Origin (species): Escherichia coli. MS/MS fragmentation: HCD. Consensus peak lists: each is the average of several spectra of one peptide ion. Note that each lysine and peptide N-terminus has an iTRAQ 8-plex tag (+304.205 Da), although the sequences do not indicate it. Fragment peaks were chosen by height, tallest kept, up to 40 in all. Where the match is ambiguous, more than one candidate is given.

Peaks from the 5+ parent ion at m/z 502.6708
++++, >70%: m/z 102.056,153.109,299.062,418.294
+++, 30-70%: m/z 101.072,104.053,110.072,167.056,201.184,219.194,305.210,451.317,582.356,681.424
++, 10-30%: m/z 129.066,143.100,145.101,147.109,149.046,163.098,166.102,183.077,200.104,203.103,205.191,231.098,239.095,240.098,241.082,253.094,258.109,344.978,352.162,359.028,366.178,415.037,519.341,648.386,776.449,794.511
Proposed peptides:
  ITEQEAQEMVDHLVMK [very strong]
Modified residues: only the fixed ones
Molecular formula: C94[13C]14H181N27[15N]2O34S2
Calculated monoisotopic mass: 2508.3178 Da
Share of listed intensity explained: 44%
From protein: Formate acetyltransferase 1 (pflB, P09373)
Protein positions: 297-312
Species: Escherichia coli
Order not shown by the fragments: E5-H12
Peak identities: 101.072 immonium Q; 102.056 immonium E; 104.053 immonium M; 110.072 immonium H; 305.210 tag ion; 352.162 internal-VDH; 366.178 internal-DHL; 418.294 b1; 451.317 y1; 519.341 b2; 582.356 y2; 648.386 b3; 681.424 y3; 776.449 b4; 794.511 y4